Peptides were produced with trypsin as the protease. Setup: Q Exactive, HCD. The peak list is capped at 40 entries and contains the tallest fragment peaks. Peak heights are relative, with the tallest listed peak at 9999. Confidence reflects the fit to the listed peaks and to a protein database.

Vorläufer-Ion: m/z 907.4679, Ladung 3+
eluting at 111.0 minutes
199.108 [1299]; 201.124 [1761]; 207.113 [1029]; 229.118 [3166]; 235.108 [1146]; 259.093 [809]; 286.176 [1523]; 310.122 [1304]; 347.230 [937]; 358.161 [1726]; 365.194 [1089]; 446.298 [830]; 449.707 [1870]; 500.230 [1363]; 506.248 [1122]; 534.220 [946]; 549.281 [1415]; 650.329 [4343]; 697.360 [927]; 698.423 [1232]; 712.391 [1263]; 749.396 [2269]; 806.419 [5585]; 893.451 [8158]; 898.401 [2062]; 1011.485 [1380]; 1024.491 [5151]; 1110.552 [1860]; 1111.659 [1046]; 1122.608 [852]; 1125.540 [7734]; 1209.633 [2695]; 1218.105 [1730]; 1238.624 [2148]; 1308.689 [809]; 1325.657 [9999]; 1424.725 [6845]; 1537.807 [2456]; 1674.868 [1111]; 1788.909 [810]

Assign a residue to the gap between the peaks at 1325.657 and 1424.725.
The residue matching the gap of 99.068 is valine (V), residue mass 99.068.

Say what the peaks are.
549.281 y4, 650.329 y5 +T, 749.396 y6 +V, 806.419 y7 +G, 893.451 y8 +S, 1024.491 y9 +M, 1125.540 y10 +T, 1238.624 y11 +L, 1325.657 y12 +S, 1424.725 y13 +V, 1537.807 y14 +L, 1674.868 y15 +H, 1788.909 y16 +N, 1218.105 y22^2, 286.176 b3 +LAT, 1110.552 y20-NH3^2, 199.108 internal-TP, 201.124 internal-SL, 229.118 internal-DL, 365.194 internal-LNH, 534.220 internal-PTYGD

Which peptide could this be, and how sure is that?
* LATPTYGDLNHLVSLTMSGVTTC[Carbamidomethyl]LR (confidence 99%)

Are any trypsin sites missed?
None were missed.